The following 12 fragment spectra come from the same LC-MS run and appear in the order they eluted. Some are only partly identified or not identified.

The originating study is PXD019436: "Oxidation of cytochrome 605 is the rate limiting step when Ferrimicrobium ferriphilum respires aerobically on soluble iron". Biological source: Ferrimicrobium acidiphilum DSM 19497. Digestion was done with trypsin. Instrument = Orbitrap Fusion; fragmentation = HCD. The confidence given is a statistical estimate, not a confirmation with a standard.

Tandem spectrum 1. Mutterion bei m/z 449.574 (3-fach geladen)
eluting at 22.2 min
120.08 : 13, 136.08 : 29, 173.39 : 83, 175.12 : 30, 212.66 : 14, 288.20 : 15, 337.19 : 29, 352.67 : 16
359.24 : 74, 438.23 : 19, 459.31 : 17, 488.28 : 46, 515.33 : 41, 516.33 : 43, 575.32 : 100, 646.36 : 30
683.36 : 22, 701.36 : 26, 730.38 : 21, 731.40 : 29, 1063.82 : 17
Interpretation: VLHSTYASEALR
Confidence in the match: confident, 99%
Modified residues: none | Residues the ladder does not order: V1-Y6
Peaks accounted for:
136.08 → Imm-Y
175.12 → y_1
288.20 → y_2
359.24 → y_3
488.28 → y_4
575.32 → y_5
646.36 → y_6
683.36 → b_6-H2O
701.36 → b_6

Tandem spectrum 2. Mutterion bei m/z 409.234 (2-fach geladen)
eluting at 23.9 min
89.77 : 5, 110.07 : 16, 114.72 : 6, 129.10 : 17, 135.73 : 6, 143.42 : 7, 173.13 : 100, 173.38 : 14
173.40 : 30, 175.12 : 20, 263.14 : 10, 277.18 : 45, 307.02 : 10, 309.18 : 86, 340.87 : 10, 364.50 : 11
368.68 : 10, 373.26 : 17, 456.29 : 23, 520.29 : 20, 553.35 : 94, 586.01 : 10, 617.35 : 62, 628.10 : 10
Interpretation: SLPM[Oxidation]VVR
Confidence in the match: fairly confident, 85%
Modified residues: oxidation on M4 | Residues the ladder does not order: S1-L2
Peaks accounted for:
173.13 → a_2
175.12 → y_1
277.18 → y_5-CH4SO^2
309.18 → y_5^2
373.26 → y_3
456.29 → y_4-CH4SO
520.29 → y_4
553.35 → y_5-CH4SO
617.35 → y_5

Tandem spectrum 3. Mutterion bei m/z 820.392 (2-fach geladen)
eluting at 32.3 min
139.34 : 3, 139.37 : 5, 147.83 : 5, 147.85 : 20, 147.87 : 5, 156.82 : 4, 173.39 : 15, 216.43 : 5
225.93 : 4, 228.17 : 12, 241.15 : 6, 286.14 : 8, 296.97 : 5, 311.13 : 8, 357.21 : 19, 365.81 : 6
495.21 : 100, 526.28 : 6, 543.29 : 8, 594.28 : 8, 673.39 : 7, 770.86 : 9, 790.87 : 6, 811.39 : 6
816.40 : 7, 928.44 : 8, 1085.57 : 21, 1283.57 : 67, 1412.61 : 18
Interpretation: no reliable match

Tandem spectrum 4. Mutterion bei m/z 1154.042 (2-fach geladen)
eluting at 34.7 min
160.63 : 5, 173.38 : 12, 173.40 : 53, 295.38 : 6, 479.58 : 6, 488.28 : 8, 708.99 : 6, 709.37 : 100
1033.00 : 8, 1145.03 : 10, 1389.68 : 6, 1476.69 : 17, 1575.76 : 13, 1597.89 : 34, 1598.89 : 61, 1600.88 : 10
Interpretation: LMEGATEVSC[Carbamidomethyl]SEFGHAIAERI
Confidence in the match: tentative, 60%
Peaks accounted for:
488.28 → y_4
1145.03 → precursor-H2O^2
1389.68 → y_12
1476.69 → y_13
1575.76 → y_14

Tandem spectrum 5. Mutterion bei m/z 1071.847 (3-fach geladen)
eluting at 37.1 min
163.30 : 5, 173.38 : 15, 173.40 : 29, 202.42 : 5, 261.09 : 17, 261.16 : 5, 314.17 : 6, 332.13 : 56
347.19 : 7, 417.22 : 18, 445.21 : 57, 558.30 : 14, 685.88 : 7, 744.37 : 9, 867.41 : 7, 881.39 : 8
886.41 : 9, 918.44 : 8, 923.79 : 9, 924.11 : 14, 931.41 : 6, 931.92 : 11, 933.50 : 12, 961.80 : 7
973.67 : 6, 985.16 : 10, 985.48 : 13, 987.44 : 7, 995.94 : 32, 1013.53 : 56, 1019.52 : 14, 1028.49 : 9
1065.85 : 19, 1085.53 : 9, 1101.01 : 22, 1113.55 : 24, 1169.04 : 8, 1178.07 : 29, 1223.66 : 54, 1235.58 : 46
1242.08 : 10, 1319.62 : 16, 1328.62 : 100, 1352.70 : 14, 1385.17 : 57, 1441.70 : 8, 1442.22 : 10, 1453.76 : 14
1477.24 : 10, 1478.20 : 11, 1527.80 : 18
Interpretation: MEAIIWDEGMGDKFHTEPIPANLEAAAEK
Confidence in the match: confident, 99%
Modified residues: none | Residues the ladder does not order: M1-E2, G9-M10, G11-D12, K13-H15, P18-I19, P20-N22, L23-A26, A27-K29
Peaks accounted for:
261.09 → b_2
314.17 → int EAI
332.13 → b_3
347.19 → y_3
417.22 → a_4
445.21 → b_4
558.30 → b_5
744.37 → b_6
931.41 → b_16^2
931.92 → b_16^2 M+1
933.50 → y_17^2
985.16 → y_27^3
987.44 → b_17-NH3^2
995.94 → b_17^2
1013.53 → y_10
1019.52 → y_19^2
1065.85 → precursor-H2O^3
1101.01 → b_19^2
1113.55 → y_21^2
1178.07 → y_22^2
1223.66 → y_12
1235.58 → y_23^2
1242.08 → b_22^2
1319.62 → y_24-H2O^2
1328.62 → y_24^2
1352.70 → y_13
1385.17 → y_25^2
1441.70 → y_26^2
1453.76 → y_14
1477.24 → y_27^2

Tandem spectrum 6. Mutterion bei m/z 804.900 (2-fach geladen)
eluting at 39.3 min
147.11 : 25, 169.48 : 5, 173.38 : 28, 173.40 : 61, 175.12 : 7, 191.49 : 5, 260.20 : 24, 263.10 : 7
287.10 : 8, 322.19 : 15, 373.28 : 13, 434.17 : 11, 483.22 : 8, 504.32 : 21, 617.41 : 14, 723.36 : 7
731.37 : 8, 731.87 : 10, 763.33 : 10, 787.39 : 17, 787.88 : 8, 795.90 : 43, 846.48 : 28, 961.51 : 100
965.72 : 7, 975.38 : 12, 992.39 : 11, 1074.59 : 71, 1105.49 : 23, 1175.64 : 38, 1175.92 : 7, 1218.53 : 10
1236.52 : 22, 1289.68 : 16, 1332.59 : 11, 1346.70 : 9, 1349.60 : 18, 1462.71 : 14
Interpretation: no reliable match

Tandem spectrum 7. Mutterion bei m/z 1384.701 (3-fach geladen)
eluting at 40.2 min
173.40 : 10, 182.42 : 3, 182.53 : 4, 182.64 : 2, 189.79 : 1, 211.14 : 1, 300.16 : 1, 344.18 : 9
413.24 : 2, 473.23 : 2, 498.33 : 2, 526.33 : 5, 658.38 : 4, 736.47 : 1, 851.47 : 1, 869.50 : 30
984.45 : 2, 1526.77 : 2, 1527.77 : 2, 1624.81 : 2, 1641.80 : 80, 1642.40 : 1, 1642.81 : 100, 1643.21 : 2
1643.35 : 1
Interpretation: NLYFFGKNGKAEINYSQSLANAPVYSNNNMTVTIQLK
Confidence in the match: doubtful, 25%
Peaks accounted for:
1624.81 → y_14
1641.80 → y_30^2

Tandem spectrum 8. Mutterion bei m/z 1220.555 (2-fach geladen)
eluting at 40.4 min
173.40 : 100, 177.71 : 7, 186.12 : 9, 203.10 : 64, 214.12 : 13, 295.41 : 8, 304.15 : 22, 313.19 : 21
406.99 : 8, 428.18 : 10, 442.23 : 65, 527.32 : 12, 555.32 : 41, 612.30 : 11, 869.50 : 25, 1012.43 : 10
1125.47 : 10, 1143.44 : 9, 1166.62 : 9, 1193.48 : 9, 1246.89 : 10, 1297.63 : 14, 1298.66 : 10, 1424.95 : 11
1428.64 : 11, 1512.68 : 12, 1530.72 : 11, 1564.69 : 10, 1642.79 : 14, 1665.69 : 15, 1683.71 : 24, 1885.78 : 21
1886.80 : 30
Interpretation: not identified

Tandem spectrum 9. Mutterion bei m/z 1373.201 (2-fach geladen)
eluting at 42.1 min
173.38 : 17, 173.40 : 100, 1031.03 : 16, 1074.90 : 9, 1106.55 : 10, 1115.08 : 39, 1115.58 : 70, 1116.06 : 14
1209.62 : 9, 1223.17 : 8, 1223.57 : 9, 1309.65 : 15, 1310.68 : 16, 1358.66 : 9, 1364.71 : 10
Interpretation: no reliable match

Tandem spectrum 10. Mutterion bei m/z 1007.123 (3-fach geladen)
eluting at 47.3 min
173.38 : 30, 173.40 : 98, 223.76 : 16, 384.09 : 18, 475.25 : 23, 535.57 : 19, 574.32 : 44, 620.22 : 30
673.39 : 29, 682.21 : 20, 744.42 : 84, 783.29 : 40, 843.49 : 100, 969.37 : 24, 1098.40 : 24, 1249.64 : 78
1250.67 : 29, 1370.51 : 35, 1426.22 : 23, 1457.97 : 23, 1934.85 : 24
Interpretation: DLM[Oxidation]EDYWESNATADLDQYVAVVQEAK
Confidence in the match: fairly confident, 90%
Modified residues: oxidation on M3 | Residues the ladder does not order: D1-D5, S9-A11, T12-L15, D16-Y18, Q23-K26
Peaks accounted for:
475.25 → y_4
574.32 → y_5
620.22 → b_5
673.39 → y_6
744.42 → y_7
783.29 → b_6
843.49 → y_8
969.37 → b_7
1098.40 → b_8
1249.64 → y_11
1370.51 → b_11

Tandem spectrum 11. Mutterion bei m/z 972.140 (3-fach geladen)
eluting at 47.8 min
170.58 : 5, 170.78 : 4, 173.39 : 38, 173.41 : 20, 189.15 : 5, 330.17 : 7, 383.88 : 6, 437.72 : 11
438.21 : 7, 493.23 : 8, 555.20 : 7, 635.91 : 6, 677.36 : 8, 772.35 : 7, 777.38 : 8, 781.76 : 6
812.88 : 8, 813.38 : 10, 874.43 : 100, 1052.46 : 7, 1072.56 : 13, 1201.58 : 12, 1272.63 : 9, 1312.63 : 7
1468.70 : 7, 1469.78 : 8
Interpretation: TDLYLADEMFITGTAAEVVPVSSVDDR
Confidence in the match: fairly confident, 90%
Modified residues: none | Residues the ladder does not order: T1-L3, L5-A6, D7-M9, F10-I11, T12-A15, A16-E17, V21-R27
Peaks accounted for:
330.17 → b_3
437.72 → y_8^2
493.23 → b_4
677.36 → b_6
777.38 → y_7
874.43 → y_8
1052.46 → b_9
1072.56 → y_10
1272.63 → y_12
1312.63 → b_11

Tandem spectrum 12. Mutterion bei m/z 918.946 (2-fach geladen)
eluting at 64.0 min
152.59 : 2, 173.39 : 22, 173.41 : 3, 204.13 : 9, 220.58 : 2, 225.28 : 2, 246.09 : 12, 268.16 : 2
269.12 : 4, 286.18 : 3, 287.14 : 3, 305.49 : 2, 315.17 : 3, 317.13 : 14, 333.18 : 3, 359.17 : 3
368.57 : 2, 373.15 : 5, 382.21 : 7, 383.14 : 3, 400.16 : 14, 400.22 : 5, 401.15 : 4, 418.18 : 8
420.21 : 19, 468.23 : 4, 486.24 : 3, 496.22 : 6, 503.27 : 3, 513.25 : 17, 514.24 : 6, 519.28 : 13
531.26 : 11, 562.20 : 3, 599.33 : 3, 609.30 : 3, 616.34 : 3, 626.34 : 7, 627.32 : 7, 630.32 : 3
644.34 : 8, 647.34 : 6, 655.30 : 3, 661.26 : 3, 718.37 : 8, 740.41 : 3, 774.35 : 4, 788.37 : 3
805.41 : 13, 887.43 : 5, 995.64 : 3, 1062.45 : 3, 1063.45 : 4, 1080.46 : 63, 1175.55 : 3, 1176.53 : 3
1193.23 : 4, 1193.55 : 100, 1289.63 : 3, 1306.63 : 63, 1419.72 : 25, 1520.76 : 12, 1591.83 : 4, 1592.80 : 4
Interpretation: not identified